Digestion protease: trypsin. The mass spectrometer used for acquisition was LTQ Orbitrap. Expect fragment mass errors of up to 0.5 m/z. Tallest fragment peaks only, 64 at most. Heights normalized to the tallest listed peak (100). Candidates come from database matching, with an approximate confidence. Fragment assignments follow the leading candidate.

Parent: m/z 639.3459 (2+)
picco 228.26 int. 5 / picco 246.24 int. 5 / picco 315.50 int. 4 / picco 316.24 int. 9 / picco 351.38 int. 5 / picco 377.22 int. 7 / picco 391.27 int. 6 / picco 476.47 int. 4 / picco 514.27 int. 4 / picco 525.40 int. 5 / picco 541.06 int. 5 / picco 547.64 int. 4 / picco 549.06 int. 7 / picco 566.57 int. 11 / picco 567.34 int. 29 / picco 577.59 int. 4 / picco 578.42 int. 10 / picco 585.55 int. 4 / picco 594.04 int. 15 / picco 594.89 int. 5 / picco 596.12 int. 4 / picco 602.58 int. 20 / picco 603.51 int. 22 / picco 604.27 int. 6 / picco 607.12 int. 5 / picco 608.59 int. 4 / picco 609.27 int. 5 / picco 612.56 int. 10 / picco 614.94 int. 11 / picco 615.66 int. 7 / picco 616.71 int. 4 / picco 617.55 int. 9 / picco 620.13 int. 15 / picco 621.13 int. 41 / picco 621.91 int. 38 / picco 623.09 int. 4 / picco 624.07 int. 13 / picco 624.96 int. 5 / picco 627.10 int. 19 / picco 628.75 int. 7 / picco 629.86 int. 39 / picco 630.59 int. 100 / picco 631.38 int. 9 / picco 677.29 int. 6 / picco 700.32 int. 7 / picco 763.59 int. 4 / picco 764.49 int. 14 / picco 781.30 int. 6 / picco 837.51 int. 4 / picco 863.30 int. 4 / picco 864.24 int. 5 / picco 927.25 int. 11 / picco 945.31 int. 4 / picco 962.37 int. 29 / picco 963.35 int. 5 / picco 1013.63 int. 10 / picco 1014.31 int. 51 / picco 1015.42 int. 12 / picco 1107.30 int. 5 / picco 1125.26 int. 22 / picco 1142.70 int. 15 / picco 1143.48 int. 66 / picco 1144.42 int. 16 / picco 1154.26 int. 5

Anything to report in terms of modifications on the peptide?
Yes. To report: a heavy SILAC label on K1 and a heavy SILAC label on K10.

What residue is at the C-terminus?
Residue: lysine (K).

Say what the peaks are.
{"630.59": "precursor-H2O++", "1143.48": "y9", "1014.31": "y8", "962.37": "b8", "1125.26": "b9", "1144.42": "y9 13C", "764.49": "y6", "1015.42": "y8 13C", "927.25": "y7", "578.42": "y4", "316.24": "y2", "700.32": "b6", "677.29": "y5", "963.35": "b8 13C", "246.24": "b2-H2O", "1107.30": "b9-H2O", "863.30": "b7", "945.31": "b8-NH3", "514.27": "b4"}

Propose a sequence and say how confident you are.
K(+6)ESYSVYVYK(+6)
Reliability: 99%

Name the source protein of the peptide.
Histone H2B type 1-C/E/G (H2bc4, Q6ZWY9), residues 35 to 44 (shared; other genes: 12).

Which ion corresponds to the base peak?
The peak at m/z 630.59 comes from precursor-H2O++, that is, the whole peptide after loss of water.

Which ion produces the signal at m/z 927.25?
The ion observed at m/z 927.25 is y7. It represents the last 7 residues (YSVYVYK), charge 1+.